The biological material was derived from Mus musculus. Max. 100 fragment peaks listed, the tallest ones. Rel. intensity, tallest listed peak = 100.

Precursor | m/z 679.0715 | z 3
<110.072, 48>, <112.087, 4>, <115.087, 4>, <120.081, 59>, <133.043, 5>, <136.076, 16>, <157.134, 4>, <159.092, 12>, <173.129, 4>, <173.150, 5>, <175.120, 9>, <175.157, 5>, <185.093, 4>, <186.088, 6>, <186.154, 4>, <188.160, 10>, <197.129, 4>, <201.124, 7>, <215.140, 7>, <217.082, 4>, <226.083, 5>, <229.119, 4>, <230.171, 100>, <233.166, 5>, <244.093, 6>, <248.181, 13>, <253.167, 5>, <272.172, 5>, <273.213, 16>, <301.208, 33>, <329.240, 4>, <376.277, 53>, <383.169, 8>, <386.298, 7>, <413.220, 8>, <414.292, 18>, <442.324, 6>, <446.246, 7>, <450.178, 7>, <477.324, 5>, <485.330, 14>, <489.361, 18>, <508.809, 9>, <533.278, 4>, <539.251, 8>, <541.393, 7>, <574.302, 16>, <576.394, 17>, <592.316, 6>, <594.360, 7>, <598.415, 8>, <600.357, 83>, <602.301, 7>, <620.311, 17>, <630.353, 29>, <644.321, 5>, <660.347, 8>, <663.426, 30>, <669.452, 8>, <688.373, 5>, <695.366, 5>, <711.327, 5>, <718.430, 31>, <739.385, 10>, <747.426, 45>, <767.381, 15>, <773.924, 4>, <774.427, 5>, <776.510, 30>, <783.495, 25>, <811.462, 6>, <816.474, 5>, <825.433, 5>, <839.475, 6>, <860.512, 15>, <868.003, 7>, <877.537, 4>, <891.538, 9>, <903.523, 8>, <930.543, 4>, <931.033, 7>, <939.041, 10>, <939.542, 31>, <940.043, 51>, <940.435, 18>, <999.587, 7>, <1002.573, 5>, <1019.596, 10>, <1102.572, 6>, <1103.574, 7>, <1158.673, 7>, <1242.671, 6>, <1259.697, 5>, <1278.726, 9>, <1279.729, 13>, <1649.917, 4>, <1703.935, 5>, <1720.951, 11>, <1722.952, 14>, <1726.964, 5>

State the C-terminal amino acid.
Lysine (K)

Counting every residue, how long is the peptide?
Its length is 14 residues.

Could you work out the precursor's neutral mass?
2034.193 Da, from (m/z − 1.00728) × 3.

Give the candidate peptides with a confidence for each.
[+229.1629]-ALADFIRQN[+0.9840]LSSIK[+229.1629] (probable, 95%)

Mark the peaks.
imm(R-NH3) (112.087); imm(F) (120.081); int(LS-CO) (173.129); int(LS) (201.124); int(N[+0.9840]L) (229.119); tag ion (230.171); int(QN[+0.9840]) (244.093); a1 (273.213); b1 (301.208); y1 (376.277); a2 (386.298); b2 (414.292); b3 (485.330); y2 (489.361); b7 2+ (508.809); y3 (576.394); b4 (600.357); b9 2+ (630.353); y4 (663.426); y10 2+ (718.430); b5 (747.426); b12 2+ (773.924); b12 2+ 13C (774.427); y5 (776.510); y12 2+ (811.462); b6 (860.512); y13 2+ (868.003); y6 (891.538); b7-NH3 (999.587); y7-NH3 (1002.573); y7 (1019.596); y8-NH3 (1158.673); b9-NH3 (1242.671); b9 (1259.697)

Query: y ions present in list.
y1, y2, y3, y4, y5, y6, y7, y10, y12 and y13.